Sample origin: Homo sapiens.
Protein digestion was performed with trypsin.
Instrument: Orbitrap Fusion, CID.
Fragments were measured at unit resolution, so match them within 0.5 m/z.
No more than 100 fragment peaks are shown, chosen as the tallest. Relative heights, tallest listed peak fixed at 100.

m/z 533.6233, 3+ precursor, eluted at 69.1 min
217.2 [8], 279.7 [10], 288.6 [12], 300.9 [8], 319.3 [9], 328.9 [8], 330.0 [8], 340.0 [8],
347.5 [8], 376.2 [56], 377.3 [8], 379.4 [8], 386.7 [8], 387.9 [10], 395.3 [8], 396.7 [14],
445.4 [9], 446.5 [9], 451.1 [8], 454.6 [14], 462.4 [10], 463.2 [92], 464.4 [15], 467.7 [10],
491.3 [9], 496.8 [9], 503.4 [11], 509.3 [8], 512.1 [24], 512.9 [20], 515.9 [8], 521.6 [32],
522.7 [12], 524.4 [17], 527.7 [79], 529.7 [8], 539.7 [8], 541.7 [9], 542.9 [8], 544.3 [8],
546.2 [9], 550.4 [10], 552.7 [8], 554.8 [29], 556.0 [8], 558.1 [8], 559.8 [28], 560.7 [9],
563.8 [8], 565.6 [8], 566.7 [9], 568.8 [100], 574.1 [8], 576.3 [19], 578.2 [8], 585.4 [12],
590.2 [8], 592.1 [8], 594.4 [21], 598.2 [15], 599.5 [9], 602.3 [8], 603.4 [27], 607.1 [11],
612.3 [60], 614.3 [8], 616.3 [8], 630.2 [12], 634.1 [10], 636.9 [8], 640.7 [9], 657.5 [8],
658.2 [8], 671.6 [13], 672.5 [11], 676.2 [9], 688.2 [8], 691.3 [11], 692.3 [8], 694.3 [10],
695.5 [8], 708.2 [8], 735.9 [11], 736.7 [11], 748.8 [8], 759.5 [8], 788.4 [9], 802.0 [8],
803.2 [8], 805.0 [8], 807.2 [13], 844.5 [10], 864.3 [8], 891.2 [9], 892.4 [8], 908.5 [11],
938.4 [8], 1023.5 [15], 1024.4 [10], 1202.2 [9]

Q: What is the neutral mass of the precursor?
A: With 1.00728 as the proton mass, (m/z − 1.00728) × 3 = 1597.848 Da.

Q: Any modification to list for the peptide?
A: Yes, the peptide carries a TMT 6/10/11-plex tag on K13.

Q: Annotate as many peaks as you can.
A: b3 at 340.0 | y1 at 376.2 | y1+i at 377.3 | b8-H2O(2+) at 395.3 | y5(2+) at 396.7 | b9(2+) at 454.6 | y2 at 463.2 | y2+i at 464.4 | y7(2+) at 496.8 | b10(2+) at 512.1 | precursor-H2O(3+) at 527.7 | b11(2+) at 568.8 | y3 at 576.3 | b12-H2O(2+) at 603.4 | b12(2+) at 612.3 | b7-H2O at 676.2 | y4 at 691.3 | b7 at 694.3 | b10 at 1023.5 | b10+i at 1024.4

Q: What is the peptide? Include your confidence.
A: SDHPGISITDLSK(+229.16) (confidence 99%)

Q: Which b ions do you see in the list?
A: b3, b7, b9, b10, b11 and b12.